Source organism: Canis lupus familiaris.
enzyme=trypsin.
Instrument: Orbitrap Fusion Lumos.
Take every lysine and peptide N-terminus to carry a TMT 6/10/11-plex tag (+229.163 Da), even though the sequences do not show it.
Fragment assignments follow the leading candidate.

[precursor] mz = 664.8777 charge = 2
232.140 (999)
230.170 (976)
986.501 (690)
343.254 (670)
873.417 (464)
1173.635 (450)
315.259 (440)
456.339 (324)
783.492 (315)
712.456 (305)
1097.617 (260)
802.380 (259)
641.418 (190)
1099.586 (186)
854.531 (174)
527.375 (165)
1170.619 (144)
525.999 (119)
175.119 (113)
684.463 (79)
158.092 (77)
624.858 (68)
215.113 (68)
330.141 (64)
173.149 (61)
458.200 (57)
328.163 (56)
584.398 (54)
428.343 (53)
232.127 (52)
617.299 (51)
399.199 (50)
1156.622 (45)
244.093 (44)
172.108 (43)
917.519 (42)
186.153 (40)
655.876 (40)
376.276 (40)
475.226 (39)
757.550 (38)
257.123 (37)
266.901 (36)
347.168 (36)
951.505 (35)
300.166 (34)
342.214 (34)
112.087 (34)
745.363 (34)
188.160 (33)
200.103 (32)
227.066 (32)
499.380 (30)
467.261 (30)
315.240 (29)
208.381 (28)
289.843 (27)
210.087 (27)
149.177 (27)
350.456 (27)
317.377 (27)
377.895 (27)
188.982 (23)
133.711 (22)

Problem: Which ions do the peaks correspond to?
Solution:
  232.140 y_2
  230.170 tag ion
  986.501 y_11
  343.254 b_1
  873.417 y_10
  315.259 a_1
  456.339 b_2
  783.492 b_7
  712.456 b_6
  1097.617 b_10
  802.380 y_9
  641.418 b_5
  854.531 b_8
  527.375 b_3
  175.119 y_1
  684.463 a_6
  158.092 y_1-NH3
  215.113 y_2-NH3
  330.141 y_3-NH3
  458.200 y_4-NH3
  584.398 b_4
  428.343 a_2
  617.299 y_6
  244.093 int(QD)
  172.108 int(AQ-CO)
  655.876 parent-H2O^2
  475.226 y_4
  257.123 int(AGGA)
  347.168 y_3
  112.087 imm(R-NH3)
  745.363 y_8
  200.103 int(AQ)
  499.380 a_3

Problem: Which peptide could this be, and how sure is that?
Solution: IIAGGAAAQDGR
How sure: secure, 99%